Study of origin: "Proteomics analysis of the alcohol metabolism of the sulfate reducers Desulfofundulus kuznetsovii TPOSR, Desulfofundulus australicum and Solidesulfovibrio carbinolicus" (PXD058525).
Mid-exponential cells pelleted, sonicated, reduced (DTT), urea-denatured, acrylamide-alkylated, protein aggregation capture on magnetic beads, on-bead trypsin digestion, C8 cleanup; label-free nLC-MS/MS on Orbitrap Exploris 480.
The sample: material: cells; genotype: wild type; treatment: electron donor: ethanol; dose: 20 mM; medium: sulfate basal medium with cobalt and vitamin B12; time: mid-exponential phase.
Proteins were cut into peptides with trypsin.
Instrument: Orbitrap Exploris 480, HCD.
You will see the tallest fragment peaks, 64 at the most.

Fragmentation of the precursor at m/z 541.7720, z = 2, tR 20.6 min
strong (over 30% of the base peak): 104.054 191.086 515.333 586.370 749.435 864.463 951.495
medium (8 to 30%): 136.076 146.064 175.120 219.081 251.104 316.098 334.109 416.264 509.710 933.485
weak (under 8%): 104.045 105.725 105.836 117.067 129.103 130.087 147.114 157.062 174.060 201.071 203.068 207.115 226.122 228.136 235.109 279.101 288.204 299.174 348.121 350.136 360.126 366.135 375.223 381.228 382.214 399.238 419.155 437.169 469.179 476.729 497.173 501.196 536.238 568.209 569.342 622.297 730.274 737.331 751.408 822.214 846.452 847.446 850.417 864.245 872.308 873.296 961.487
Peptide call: MSDYAVQLR
Assignment confidence: very strong
Next best: none
Elemental formula: C46H75N13O15S
Calculated mass: 1081.5226 Da
Mass error: +6.3 ppm
Explained intensity: 88%
Bonds covered: 8 of 8
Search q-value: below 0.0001
Order taken from the database: none
Interpreted peaks: y8 at 951.495 | imm M at 104.054 | y7 at 864.463 | y5 at 586.370 | y6 at 749.435 | y4 at 515.333 | a2 at 191.086 | b3 at 334.109 | y3 at 416.264 | b2 at 219.081 | b3-H2O at 316.098 | imm Y at 136.076 | y1 at 175.120 | int(DY-CO) at 251.104 | y8-H2O at 933.485 | y2 at 288.204 | a4 at 469.179 | int(SDYA) at 437.169 | int(SDY) at 366.135 | int(DYA) at 350.136 | y3-NH3 at 399.238 | b2-H2O at 201.071 | int(DY) at 279.101 | int(SD) at 203.068 | b5 at 568.209 | int(YA) at 235.109 | int(AVQ) at 299.174 | b4 at 497.173 | int(YA-CO) at 207.115 | y6^2 at 375.223 | int(SDY-H2O) at 348.121 | y7-H2O at 846.452 | y5-NH3 at 569.342 | int(VQ) at 228.136